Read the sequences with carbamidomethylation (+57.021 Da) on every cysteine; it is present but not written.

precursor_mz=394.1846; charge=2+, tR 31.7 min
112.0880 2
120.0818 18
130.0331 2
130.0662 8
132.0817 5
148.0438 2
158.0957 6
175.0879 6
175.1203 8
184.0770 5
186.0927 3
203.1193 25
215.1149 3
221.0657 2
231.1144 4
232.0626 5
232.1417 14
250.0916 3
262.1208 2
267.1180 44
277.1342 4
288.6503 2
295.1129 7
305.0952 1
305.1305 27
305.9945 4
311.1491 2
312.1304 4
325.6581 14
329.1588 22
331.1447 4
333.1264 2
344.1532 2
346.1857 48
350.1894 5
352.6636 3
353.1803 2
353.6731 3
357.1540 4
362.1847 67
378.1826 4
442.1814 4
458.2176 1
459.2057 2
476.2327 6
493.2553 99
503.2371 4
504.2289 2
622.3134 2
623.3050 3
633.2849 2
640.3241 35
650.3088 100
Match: M[Oxidation]FFNGR
How sure: very high, 99%
Intensity explained: 60% | Protein: V-type proton ATPase 116 kDa subunit a 2 (ATP6V0A2, Q9Y487) | Protein's organism: Homo sapiens | Order not shown by the fragments: none
Assigned peaks: 175.12 = y1 +R | 232.14 = y2 +G | 346.19 = y3 +N | 493.26 = y4 +F | 640.32 = y5 +F | 295.11 = b2 +M[Oxidation]F | 442.18 = b3 +F | 158.10 = y1-NH3 | 215.11 = y2-NH3 | 329.16 = y3-NH3 | 476.23 = y4-NH3 | 231.11 = b2-CH4SO | 378.18 = b3-CH4SO | 267.12 = a2 | 362.18 = prec-CH4SO^2 | 262.12 = internal-FN | 112.09 = R-NH3 immonium | 120.08 = F immonium

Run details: The sample comes from Homo sapiens. The digest was prepared with trypsin. Ion dissociation was performed by HCD.